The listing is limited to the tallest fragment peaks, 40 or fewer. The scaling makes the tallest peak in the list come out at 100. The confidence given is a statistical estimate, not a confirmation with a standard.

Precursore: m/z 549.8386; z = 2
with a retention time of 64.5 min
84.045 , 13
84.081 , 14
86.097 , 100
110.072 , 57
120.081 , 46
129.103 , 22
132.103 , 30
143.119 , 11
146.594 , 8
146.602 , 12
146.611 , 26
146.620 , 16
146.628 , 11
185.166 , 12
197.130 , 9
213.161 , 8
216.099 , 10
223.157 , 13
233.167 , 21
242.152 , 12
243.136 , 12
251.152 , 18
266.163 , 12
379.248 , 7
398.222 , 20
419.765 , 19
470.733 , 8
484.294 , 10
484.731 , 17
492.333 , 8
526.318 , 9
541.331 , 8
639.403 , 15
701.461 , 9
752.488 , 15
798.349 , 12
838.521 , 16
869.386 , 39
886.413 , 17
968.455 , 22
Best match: FLHKLISQI
Confidence in the match: confident
Runners-up: -
Modified residues: none | Formula: C53H87N13O12 | Mass error: +2.7 ppm | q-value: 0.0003 | Protein: Meckelin (TMEM67, Q5HYA8) | Position in protein: 624-632
Fragment annotation:
Q-NH3 immonium	84.045
K-NH3 immonium	84.081
L/I immonium	86.097
H immonium	110.072
F immonium	120.081
y_1	132.103
SQ internal	216.099
LH-CO internal	223.157
a_2	233.167
y_2-H2O	242.152
y_2-NH3	243.136
LH internal	251.152
HK internal	266.163
LHK internal	379.248
b_3	398.222
y_7^2	419.765
b_8^2	484.294
LHKL internal	492.333
b_4	526.318
prec-NH3^2	541.331
b_5	639.403
y_6	701.461
b_6	752.488
y_7	838.521

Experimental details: The origin of the sample is Homo sapiens. Note that the peptides were measured with no protease digestion. The instrument was Orbitrap Fusion, and the fragmentation method was HCD.